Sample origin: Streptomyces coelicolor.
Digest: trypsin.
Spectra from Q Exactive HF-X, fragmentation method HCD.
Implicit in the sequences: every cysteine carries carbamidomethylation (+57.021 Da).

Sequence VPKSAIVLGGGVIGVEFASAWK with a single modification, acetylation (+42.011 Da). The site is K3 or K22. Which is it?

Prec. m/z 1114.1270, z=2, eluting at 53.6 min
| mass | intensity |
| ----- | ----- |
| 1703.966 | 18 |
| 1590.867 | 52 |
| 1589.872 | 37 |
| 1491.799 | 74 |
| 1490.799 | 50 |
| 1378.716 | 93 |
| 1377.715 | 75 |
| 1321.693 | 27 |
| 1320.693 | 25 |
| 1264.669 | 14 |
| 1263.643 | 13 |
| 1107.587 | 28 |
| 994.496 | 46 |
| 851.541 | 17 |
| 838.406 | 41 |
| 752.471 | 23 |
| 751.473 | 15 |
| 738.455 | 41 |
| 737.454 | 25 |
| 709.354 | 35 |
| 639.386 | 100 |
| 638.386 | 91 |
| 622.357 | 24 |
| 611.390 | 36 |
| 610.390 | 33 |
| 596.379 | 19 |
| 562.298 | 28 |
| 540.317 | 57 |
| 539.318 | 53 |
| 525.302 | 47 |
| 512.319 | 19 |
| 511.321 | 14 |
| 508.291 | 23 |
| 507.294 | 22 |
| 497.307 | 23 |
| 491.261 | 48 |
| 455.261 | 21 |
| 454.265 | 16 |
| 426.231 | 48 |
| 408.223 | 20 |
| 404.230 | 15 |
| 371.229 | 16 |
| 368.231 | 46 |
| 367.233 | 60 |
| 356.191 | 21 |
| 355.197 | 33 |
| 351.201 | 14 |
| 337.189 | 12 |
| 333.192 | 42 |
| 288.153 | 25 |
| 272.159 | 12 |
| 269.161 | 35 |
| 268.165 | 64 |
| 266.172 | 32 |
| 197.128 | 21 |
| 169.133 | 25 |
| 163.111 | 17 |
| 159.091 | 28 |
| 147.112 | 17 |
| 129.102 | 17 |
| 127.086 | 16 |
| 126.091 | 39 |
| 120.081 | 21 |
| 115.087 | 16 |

site: K3 | peptide: VPK[Acetyl]SAIVLGGGVIGVEFASAWK. Placement on K3 fits b3 at 367.233, b6 at 638.386 and y14 at 1377.715; placement on K22 does not.

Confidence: firm
Annotated peaks: 120.08 imm. F; 126.09 imm. K(ac)-NH3; 129.10 y1-H2O; 147.11 y1; 159.09 imm. W; 169.13 a2; 197.13 b2; 272.16 int(SAI); 333.19 y2; 337.19 int(PK[Acetyl]S-H2O); 355.20 int(PK[Acetyl]S); 367.23 b3; 371.23 int(SAIV); 404.23 y3; 426.23 int(PK[Acetyl]SA); 454.27 b4; 491.26 y4; 497.31 a5; 507.29 b5-H2O; 525.30 b5; 539.32 int(PK[Acetyl]SAI); 562.30 y5; 610.39 a6; 638.39 b6; 737.45 b7; 838.41 y7; 994.50 y9; 1107.59 y10; 1320.69 y13; 1321.69 y13 iso1; 1377.72 y14; 1378.72 y14 iso1; 1490.80 y15; 1491.80 y15 iso1; 1589.87 y16; 1590.87 y16 iso1